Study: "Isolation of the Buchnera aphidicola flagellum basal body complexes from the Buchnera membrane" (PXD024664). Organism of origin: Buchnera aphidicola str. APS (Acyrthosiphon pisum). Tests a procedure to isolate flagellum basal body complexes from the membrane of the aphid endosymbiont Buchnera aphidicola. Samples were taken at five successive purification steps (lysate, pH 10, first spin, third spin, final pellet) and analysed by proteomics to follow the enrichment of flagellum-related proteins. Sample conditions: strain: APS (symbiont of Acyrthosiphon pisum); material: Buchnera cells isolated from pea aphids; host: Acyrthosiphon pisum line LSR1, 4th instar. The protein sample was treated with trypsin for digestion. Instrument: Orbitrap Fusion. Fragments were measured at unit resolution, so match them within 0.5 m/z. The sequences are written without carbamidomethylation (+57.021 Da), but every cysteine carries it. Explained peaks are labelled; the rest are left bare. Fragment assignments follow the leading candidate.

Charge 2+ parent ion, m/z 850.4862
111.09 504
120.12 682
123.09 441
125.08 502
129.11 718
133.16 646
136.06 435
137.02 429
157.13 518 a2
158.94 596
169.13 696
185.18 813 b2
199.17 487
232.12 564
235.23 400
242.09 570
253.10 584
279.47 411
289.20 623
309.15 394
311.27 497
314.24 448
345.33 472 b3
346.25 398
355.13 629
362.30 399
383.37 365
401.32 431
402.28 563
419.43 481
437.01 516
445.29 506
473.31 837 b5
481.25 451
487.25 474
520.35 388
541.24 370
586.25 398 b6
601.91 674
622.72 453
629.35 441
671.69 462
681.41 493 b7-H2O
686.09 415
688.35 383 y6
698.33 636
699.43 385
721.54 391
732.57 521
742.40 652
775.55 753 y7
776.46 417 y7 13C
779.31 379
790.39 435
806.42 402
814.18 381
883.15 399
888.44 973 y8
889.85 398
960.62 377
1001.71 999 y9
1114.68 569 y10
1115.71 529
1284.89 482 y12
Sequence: IACAGLLLISEIDALK (high)
Modified residues: only the fixed ones; Chemical formula: C76H134N18O23S; Calculated monoisotopic mass: 1698.9590 Da; Precursor error: -0.7 ppm; Backbone bonds with an ion: 9 of 15; Neutral mass: 1698.958 Da